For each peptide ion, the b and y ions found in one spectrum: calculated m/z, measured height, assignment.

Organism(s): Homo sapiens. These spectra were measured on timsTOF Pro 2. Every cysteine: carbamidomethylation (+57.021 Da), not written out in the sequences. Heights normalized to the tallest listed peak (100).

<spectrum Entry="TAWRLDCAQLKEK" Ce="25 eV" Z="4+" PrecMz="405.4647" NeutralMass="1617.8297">
<mz_values>991.488 716.430 645.393 630.840 628.357 551.759 517.334 496.247 404.250</mz_values>
<intensity_values>15 38 100 64 11 51 48 48 60</intensity_values>
<annotation>"y8" "y6" "y5" "y10++" "b5" "b9++" "y4" "y8++" "y3"</annotation>
</spectrum>

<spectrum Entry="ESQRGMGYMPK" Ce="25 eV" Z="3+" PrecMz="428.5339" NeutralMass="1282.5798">
<mz_values>783.353 726.331 689.304 595.291 577.776 538.269 534.260 470.231 375.206 244.166</mz_values>
<intensity_values>49 38 46 42 86 21 63 79 31 100</intensity_values>
<annotation>"y7" "y6" "b6" "y5" "y10++" "y4" "y9++" "y8++" "y3" "y2"</annotation>
</spectrum>

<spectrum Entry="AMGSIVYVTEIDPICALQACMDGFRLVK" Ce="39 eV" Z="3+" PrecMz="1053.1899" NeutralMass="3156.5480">
<mz_values>1349.674 1300.140 1169.074 1164.597 1118.550 1054.028 997.486 965.524 821.423 722.354 559.291 460.222 203.085</mz_values>
<intensity_values>77 32 78 35 100 63 67 38 93 50 81 44 89</intensity_values>
<annotation>"y23++" "y22++" "y20++" "b11" "y19++" "y18++" "y17++" "y8" "b8" "b7" "b6" "b5" "b2"</annotation>
</spectrum>

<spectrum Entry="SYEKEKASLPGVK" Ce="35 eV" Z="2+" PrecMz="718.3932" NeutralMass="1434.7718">
<mz_values>1289.674 1185.684 1056.641 1036.531 928.546 799.504 671.409 637.283 600.372 513.340 400.255 380.145 251.103</mz_values>
<intensity_values>38 71 57 56 85 72 73 76 84 84 87 100 55</intensity_values>
<annotation>"b12" "y11" "y10" "b9" "y9" "y8" "y7" "b5" "y6" "y5" "y4" "b3" "b2"</annotation>
</spectrum>

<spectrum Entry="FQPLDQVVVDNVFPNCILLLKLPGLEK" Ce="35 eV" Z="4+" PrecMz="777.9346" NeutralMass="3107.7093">
<mz_values>1607.955 1255.632 1190.687 1141.153 1091.619 1042.085 1026.562 1010.661 984.571 927.493 897.577 878.016 828.425 804.481 784.493 729.357 698.933 656.398 601.298 543.314 276.134</mz_values>
<intensity_values>32 26 48 62 11 28 53 45 39 42 33 100 51 100 49 61 48 55 56 59 79</intensity_values>
<annotation>"y14" "b11" "y21++" "y20++" "y19++" "y18++" "b9" "y9" "y17++" "b8" "y8" "y15++" "b7" "y14++" "y7" "b6" "y12++" "y6" "b5" "y5" "b2"</annotation>
</spectrum>

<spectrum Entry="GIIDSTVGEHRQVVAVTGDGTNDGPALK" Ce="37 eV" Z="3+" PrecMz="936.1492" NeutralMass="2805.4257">
<mz_values>1414.717 1145.543 1110.572 1044.496 968.000 881.976 831.452 815.426 781.918 707.862 658.328 587.304 485.308</mz_values>
<intensity_values>7 24 50 71 70 44 75 43 42 100 65 74 54</intensity_values>
<annotation>"y15" "y12" "y22++" "y11" "b19++" "b17++" "b16++" "y8" "b15++" "y15++" "y14++" "b6" "y5"</annotation>
</spectrum>

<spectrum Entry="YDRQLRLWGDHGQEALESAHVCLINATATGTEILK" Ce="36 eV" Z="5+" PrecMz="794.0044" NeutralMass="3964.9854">
<mz_values>1188.627 1171.107 1118.605 1106.586 1014.525 1004.562 969.982 933.525 906.488 832.477 832.442 761.440 749.371 720.860 660.393 652.331 603.371 502.324 381.224 373.281</mz_values>
<intensity_values>24 62 91 60 47 76 66 33 26 38 67 68 100 22 83 47 30 48 60 52</intensity_values>
<annotation>"b9" "y22++" "y11" "y21++" "y19++" "y10" "b16++" "y9" "y17++" "y8" "b6" "y7" "b12++" "b11++" "y6" "b10++" "y5" "y4" "y7++" "y3"</annotation>
</spectrum>

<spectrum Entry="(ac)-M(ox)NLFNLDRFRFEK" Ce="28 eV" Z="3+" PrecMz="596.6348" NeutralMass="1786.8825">
<mz_values>882.494 799.926 742.904 686.362 612.828 564.249 531.755 499.264 441.751 417.180 304.096</mz_values>
<intensity_values>46 62 34 100 65 77 70 71 66 42 48</intensity_values>
<annotation>"y6" "y12++" "y11++" "y10++" "y9++" "b4" "b8++" "y7++" "y6++" "b3" "b2"</annotation>
</spectrum>

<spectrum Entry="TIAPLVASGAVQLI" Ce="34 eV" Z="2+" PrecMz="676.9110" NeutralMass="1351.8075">
<mz_values>1221.720 1138.683 1108.636 1067.646 980.578 881.509 857.509 758.441 753.451 687.404 666.419 595.381 496.313 472.313 383.229 373.245 286.176 245.186 215.139</mz_values>
<intensity_values>61 22 56 74 39 72 53 88 25 36 67 87 78 77 100 57 76 68 92</intensity_values>
<annotation>"b13" "y12" "b12" "y11" "b11" "b10" "y9" "y8" "b8" "y7" "b7" "b6" "b5" "y4" "b4" "y3" "b3" "y2" "b2"</annotation>
</spectrum>